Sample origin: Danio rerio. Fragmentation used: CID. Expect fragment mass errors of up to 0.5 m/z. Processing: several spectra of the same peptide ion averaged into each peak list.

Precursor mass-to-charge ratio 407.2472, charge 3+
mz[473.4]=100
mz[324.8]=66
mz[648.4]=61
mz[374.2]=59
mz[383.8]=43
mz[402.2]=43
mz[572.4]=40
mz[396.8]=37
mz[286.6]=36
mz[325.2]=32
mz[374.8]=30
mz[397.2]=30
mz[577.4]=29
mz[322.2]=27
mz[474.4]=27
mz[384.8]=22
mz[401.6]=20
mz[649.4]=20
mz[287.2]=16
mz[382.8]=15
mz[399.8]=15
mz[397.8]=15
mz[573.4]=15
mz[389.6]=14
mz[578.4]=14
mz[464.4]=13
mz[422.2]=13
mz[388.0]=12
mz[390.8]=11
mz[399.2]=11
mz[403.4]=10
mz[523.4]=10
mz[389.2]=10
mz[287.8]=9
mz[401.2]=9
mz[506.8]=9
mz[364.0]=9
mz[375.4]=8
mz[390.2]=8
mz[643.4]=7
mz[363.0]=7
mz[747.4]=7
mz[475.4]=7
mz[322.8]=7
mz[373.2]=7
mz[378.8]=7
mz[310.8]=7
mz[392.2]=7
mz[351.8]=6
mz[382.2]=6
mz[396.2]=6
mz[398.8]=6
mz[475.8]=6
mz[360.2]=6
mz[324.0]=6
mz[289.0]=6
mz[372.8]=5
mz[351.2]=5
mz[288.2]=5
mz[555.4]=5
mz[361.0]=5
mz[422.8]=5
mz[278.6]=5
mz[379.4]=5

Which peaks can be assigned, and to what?
ion	m/z
y3	402.2
y4	473.4
y5	572.4
y6	643.4
y6^2+	322.2
y7^2+	378.8
b5	464.4
b6	577.4
b7	648.4
b7^2+	324.8
b8	747.4
b8^2+	374.2
b11^2+	523.4
y5-NH3	555.4
precursor-H2O^3+	401.6
y3 iso1	403.4
y4 iso1	474.4
y5 iso1	573.4
b6 iso1	578.4
b7 iso1	649.4

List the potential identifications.
HLGGVLAVANIR
Confidence: 0.99

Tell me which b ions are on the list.
b5, b6, b7, b8 and b11.